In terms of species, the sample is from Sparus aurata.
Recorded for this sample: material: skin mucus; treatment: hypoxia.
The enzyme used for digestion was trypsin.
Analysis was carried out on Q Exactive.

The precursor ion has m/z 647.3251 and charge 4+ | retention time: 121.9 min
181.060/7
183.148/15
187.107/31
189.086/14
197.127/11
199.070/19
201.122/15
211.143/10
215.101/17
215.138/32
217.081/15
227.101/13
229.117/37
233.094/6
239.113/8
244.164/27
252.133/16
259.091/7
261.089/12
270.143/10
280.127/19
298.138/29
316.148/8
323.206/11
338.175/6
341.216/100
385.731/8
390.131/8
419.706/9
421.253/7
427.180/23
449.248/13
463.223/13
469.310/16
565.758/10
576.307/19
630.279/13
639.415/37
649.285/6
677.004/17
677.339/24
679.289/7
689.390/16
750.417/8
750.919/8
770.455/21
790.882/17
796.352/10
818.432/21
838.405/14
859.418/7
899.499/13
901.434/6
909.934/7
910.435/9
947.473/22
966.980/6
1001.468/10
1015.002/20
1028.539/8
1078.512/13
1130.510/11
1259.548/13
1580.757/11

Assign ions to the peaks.
mz,ion
183.148,LP-CO internal
187.107,SV internal
189.086,a2
197.127,LT-H2O internal
199.070,b2-H2O
201.122,VE-CO internal
211.143,LP internal
215.138,LT internal
217.081,b2
227.101,PE internal
229.117,VE internal
233.094,EM-CO internal
239.113,TH internal
244.164,y2
259.091,EE internal
261.089,EM internal
298.138,b3-H2O
316.148,b3
323.206,y3-H2O
341.216,y3
385.731,y7++
390.131,EEM internal
427.180,b4-H2O
449.248,PLTH internal
469.310,y4
639.415,y6
677.004,y17+++
677.339,y17+++ isotope
770.455,y7
790.882,y13++
859.418,y14++
899.499,y8
909.934,y15++
910.435,y15++ isotope
1015.002,y17++
1028.539,y9
1580.757,y13

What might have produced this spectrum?
ESVELPLTHPEYYEEMGIKPPK
Match confidence: very high